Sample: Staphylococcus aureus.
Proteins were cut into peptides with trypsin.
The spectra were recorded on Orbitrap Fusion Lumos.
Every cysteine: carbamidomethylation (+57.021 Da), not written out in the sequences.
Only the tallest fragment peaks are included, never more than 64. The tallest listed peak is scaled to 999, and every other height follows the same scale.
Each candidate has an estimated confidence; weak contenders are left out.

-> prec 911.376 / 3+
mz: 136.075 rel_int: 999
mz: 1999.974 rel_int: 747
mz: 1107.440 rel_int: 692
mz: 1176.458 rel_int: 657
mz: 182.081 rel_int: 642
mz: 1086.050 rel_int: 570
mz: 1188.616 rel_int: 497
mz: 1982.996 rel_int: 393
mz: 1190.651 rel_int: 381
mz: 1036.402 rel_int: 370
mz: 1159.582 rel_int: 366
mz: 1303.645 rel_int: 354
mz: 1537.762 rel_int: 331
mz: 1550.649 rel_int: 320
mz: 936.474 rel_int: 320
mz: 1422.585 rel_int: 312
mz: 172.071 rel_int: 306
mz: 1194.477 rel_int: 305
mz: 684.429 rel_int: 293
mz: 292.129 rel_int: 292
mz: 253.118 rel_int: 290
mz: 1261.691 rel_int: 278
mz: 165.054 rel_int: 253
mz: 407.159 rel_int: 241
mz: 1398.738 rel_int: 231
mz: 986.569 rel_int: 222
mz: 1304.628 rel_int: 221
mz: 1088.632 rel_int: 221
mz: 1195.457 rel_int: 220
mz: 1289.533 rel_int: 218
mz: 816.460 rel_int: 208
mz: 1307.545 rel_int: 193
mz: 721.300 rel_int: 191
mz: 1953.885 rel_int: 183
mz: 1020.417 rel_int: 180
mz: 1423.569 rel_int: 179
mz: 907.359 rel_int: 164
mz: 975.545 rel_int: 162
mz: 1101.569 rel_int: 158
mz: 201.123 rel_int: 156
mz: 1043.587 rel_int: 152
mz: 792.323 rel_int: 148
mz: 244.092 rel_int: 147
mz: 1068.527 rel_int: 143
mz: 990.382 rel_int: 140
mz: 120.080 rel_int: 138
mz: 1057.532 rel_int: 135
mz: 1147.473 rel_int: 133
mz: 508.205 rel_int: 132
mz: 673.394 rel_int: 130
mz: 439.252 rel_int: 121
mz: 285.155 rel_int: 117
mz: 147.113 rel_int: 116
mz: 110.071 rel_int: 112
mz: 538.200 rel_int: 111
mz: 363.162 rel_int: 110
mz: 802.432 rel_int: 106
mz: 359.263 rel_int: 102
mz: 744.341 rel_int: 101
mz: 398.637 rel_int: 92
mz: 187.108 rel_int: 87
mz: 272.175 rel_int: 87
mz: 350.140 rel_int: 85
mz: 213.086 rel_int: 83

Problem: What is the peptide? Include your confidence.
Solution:
1. DAYSFHADEASLDQTYQDMYQAY | 0.99

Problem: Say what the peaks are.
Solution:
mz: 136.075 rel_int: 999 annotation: immonium Y
mz: 1999.974 rel_int: 747 annotation: ?
mz: 1107.440 rel_int: 692 annotation: b10
mz: 1176.458 rel_int: 657 annotation: b20(2+)
mz: 182.081 rel_int: 642 annotation: y1
mz: 1086.050 rel_int: 570 annotation: ?
mz: 1188.616 rel_int: 497 annotation: ?
mz: 1982.996 rel_int: 393 annotation: ?
mz: 1190.651 rel_int: 381 annotation: ?
mz: 1036.402 rel_int: 370 annotation: b9
mz: 1159.582 rel_int: 366 annotation: ?
mz: 1303.645 rel_int: 354 annotation: ?
mz: 1537.762 rel_int: 331 annotation: ?
mz: 1550.649 rel_int: 320 annotation: b14
mz: 936.474 rel_int: 320 annotation: ?
mz: 1422.585 rel_int: 312 annotation: b13
mz: 172.071 rel_int: 306 annotation: ?
mz: 1194.477 rel_int: 305 annotation: b11
mz: 684.429 rel_int: 293 annotation: ?
mz: 292.129 rel_int: 292 annotation: ?
mz: 253.118 rel_int: 290 annotation: y2
mz: 1261.691 rel_int: 278 annotation: ?
mz: 165.054 rel_int: 253 annotation: ?
mz: 407.159 rel_int: 241 annotation: int(YQD)
mz: 1398.738 rel_int: 231 annotation: ?
mz: 986.569 rel_int: 222 annotation: ?
mz: 1304.628 rel_int: 221 annotation: ?
mz: 1088.632 rel_int: 221 annotation: ?
mz: 1195.457 rel_int: 220 annotation: ?
mz: 1289.533 rel_int: 218 annotation: b12-H2O
mz: 816.460 rel_int: 208 annotation: ?
mz: 1307.545 rel_int: 193 annotation: b12
mz: 721.300 rel_int: 191 annotation: b6
mz: 1953.885 rel_int: 183 annotation: ?
mz: 1020.417 rel_int: 180 annotation: b18-H2O(2+)
mz: 1423.569 rel_int: 179 annotation: ?
mz: 907.359 rel_int: 164 annotation: b8
mz: 975.545 rel_int: 162 annotation: ?
mz: 1101.569 rel_int: 158 annotation: ?
mz: 201.123 rel_int: 156 annotation: ?
mz: 1043.587 rel_int: 152 annotation: ?
mz: 792.323 rel_int: 148 annotation: b7
mz: 244.092 rel_int: 147 annotation: ?
mz: 1068.527 rel_int: 143 annotation: ?
mz: 990.382 rel_int: 140 annotation: ?
mz: 120.080 rel_int: 138 annotation: immonium F
mz: 1057.532 rel_int: 135 annotation: ?
mz: 1147.473 rel_int: 133 annotation: ?
mz: 508.205 rel_int: 132 annotation: int(DQTY)
mz: 673.394 rel_int: 130 annotation: ?
mz: 439.252 rel_int: 121 annotation: ?
mz: 285.155 rel_int: 117 annotation: ?
mz: 147.113 rel_int: 116 annotation: ?
mz: 110.071 rel_int: 112 annotation: immonium H
mz: 538.200 rel_int: 111 annotation: int(YQDM)
mz: 363.162 rel_int: 110 annotation: ?
mz: 802.432 rel_int: 106 annotation: ?
mz: 359.263 rel_int: 102 annotation: ?
mz: 744.341 rel_int: 101 annotation: ?
mz: 398.637 rel_int: 92 annotation: ?
mz: 187.108 rel_int: 87 annotation: ?
mz: 272.175 rel_int: 87 annotation: ?
mz: 350.140 rel_int: 85 annotation: b3
mz: 213.086 rel_int: 83 annotation: ?

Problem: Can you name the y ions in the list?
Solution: y1 and y2.